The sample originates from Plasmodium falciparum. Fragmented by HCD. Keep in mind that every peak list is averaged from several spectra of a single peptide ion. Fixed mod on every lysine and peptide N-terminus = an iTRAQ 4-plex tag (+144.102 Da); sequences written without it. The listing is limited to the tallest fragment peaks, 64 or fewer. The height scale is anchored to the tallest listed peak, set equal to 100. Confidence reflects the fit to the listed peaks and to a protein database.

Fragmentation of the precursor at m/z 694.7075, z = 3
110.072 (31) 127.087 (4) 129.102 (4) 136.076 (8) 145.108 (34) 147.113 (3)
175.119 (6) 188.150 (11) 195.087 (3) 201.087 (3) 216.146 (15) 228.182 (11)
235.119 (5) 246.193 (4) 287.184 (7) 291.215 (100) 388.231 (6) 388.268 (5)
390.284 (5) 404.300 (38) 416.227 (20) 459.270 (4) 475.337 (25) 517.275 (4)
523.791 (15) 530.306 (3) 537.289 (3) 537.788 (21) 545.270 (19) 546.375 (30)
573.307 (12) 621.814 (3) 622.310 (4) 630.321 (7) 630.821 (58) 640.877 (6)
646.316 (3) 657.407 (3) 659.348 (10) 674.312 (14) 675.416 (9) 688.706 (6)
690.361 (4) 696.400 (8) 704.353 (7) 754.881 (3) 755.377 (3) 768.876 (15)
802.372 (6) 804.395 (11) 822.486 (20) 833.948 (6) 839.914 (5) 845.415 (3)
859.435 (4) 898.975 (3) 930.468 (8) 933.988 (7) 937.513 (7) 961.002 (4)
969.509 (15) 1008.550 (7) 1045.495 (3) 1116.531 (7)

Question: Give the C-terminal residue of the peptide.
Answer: Lysine, i.e. K.

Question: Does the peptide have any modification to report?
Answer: No, nothing to report.

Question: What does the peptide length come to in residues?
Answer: It has 15 residues.

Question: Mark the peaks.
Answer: 145.108 (cleaved tag), 188.150 (a_1), 201.087 (internal AE), 216.146 (b_1), 287.184 (b_2), 291.215 (y_1), 388.231 (a_3), 404.300 (y_2), 416.227 (b_3), 459.270 (internal KAD), 475.337 (y_3), 517.275 (a_4), 530.306 (internal EQK), 537.788 (b_7^2), 545.270 (b_4), 546.375 (y_4), 573.307 (b_8^2), 621.814 (b_9-18^2), 622.310 (b_9-17^2), 630.821 (b_9^2), 640.877 (y_9^2), 646.316 (a_5), 657.407 (y_5-18), 659.348 (internal EEQK), 674.312 (b_5), 675.416 (y_5), 688.706 (precursor-18^3), 696.400 (y_10-17^2), 704.353 (b_10^2), 768.876 (b_11^2), 802.372 (b_6), 804.395 (b_12^2), 822.486 (y_6), 833.948 (y_12^2), 839.914 (b_13^2), 933.988 (y_14^2), 937.513 (y_7), 1008.550 (y_8)

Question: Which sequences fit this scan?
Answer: AAEEEQKADFEAALK (very strong, 99%)